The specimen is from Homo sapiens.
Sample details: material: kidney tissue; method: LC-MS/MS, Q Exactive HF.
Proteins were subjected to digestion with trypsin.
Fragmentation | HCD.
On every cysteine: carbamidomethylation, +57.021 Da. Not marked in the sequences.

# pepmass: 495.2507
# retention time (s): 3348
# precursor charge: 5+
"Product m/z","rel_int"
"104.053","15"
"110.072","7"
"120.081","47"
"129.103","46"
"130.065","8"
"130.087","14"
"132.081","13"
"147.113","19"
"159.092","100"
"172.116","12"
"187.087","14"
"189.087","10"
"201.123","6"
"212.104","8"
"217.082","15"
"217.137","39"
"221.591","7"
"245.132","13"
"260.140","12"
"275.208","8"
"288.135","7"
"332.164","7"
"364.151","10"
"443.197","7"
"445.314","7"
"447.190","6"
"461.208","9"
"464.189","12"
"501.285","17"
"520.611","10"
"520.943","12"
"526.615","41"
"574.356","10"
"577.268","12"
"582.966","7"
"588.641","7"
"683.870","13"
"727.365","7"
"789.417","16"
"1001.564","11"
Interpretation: MISEFTWPNHDLPSDKEAVKK
Probability correct: 0.99
Molecular formula: C111H170N28O34S
Share of listed intensity explained: 83%
From protein: Unconventional myosin-Id (MYO1D, O94832)
Organism: Homo sapiens
Residues whose order the peaks leave open: M1-I2, F5-T6, P8-N9, H10-L12, P13-K16, A18-V19
Matched peaks: 147.113 is y1, 275.208 is y2, 445.314 is y4, 574.356 is y5, 1001.564 is y9, 501.285 is y9++, 683.870 is y12++, 789.417 is y14++, 526.615 is y14+++, 588.641 is y15+++, 245.132 is b2, 332.164 is b3, 461.208 is b4, 129.103 is y1-H2O, 130.087 is y1-NH3, 443.197 is b4-H2O, 217.137 is a2, 189.087 is SE-CO internal, 201.123 is IS internal, 212.104 is PN internal, 217.082 is SE internal, 260.140 is TW-CO internal, 288.135 is TW internal, 364.151 is SEF internal, 464.189 is PNHD internal, 104.053 is immonium M, 110.072 is immonium H, 120.081 is immonium F, 159.092 is immonium W